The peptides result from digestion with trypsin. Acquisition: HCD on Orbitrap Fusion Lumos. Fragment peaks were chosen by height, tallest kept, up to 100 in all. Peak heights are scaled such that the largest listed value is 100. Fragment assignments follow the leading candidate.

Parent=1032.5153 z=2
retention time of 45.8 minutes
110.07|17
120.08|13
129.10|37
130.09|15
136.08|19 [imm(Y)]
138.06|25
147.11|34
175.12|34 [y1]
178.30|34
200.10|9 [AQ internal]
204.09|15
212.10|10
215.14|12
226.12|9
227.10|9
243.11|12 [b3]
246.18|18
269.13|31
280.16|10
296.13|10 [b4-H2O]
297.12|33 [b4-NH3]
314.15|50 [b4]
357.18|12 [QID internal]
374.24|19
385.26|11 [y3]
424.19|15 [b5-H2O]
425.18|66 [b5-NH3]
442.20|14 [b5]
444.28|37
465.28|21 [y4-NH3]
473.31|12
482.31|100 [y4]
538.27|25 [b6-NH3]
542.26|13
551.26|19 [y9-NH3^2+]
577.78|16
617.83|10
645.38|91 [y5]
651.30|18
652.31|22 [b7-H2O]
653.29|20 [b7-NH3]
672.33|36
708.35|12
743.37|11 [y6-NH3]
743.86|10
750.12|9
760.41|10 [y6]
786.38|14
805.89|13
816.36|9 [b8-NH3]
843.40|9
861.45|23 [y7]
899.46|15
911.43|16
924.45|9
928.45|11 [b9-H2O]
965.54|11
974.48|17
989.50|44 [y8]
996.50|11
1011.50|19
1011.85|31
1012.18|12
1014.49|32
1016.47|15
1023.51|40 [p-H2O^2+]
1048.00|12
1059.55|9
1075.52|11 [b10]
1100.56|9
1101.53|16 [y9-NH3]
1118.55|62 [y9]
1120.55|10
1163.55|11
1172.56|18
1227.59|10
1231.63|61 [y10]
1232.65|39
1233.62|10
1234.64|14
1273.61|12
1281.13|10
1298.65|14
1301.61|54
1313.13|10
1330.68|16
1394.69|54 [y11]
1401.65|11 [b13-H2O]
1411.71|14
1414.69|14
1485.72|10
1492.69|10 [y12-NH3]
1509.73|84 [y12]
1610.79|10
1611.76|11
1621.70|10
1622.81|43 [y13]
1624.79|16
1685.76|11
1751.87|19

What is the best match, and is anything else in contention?
QGGAQIDYLEQTDYPPLR
Confidence in the match: very likely
Other candidates: none